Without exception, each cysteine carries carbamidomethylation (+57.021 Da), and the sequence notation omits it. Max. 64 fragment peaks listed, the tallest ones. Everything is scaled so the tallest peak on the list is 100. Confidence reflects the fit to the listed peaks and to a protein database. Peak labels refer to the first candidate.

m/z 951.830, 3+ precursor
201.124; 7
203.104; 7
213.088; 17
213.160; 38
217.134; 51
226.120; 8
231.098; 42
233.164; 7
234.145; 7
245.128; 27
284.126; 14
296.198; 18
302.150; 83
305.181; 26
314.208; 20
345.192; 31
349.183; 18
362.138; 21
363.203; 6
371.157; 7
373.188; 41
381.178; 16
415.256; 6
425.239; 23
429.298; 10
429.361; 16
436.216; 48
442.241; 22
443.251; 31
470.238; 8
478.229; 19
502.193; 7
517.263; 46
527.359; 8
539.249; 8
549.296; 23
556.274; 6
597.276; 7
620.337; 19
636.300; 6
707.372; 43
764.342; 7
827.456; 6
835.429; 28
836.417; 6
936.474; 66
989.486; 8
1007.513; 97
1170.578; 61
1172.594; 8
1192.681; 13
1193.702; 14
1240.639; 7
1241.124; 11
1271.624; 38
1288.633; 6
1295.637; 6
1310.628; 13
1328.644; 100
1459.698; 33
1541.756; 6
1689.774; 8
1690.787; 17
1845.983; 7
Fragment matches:
201.12,int(TV)
203.10,int(TE-CO)
213.09,int(TE-H2O)
213.16,int(LV)
231.10,int(TE)
296.20,int(ITV-H2O)
314.21,int(ITV)
349.18,y3+
362.14,int(TEM)
415.26,a4+
425.24,b4-H2O+
436.22,y4+
443.25,b4+
549.30,y5+
620.34,y6+
707.37,y7+
835.43,y8+
936.47,y9+
1007.51,y10+
1170.58,y11+
1271.62,y12+
1310.63,y13-H2O+
1328.64,y13+
1459.70,y14+
1689.77,y16+
Call: EITVGPVQKLVTEMGTYATQSALSSSR
Confidence in the match: 0.95
Mods: none
Calculated mass: 2852.4590 Da
Intensity explained: 58%
Cleavages seen: 14 of 26
Organism: Homo sapiens

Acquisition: The sample was taken from Homo sapiens. Sample conditions: material: eutopic endometrial stromal cells; clinical group: control (no endometriosis); method: SILAC spike-in standard, Q Exactive LC-MS/MS. The spectra were recorded with HCD fragmentation.